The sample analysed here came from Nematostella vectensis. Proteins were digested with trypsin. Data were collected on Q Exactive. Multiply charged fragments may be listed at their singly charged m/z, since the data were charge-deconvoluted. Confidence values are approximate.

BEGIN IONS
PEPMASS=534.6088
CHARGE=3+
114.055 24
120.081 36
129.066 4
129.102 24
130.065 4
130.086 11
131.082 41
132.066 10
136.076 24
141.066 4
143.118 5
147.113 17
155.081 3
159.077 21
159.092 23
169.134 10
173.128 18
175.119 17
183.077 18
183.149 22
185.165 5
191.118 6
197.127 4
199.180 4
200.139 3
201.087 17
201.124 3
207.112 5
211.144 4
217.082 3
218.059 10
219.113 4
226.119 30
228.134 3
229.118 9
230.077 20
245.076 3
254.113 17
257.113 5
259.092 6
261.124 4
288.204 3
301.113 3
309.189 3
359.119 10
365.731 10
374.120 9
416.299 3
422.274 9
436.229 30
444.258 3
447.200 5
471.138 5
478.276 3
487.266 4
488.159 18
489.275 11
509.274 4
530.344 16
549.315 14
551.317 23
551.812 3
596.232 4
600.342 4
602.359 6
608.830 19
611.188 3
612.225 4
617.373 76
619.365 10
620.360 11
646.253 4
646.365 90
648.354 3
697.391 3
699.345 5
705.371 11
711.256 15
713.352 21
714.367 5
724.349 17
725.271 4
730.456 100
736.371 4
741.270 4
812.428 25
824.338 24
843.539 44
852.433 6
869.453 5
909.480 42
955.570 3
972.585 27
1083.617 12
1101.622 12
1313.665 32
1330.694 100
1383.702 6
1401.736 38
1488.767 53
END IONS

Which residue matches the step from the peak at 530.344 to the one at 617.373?
Observed difference: 87.029. Matching residue: serine (S). Residue mass: 87.032.

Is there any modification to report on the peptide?
Yes, it carries acetylation on the N-terminus.

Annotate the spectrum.
114.06 b1, 129.10 y1-H2O, 130.09 y1-NH3, 131.08 int. SA-CO, 141.07 int. SA-H2O, 147.11 y1, 159.08 int. SA, 173.13 int. LS-CO, 183.08 b2-H2O, 200.14 y3-NH3^2, 201.09 b2, 201.12 int. LS, 217.08 int. DE-CO, 228.13 int. NL, 230.08 int. ND, 245.08 int. DE, 254.11 b3-H2O, 259.09 int. EE, 301.11 int. AND, 309.19 y5^2, 359.12 int. NDE, 365.73 y6^2, 374.12 int. DEE, 416.30 y3, 422.27 y7^2, 478.28 y8-NH3^2, 488.16 int. NDEE, 530.34 y4, 551.32 y9^2, 600.34 y5-NH3, 608.83 y10^2, 612.23 b6-H2O, 617.37 y5, 730.46 y6, 736.37 y13-NH3^2, 741.27 b7-H2O, 843.54 y7, 972.59 y8, 1083.62 y9-H2O, 1101.62 y9, 1313.67 y11-NH3, 1330.69 y11, 1401.74 y12, 1488.77 y13

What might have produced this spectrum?
1. [Acetyl]-ASANDEEILSNLRK: very strong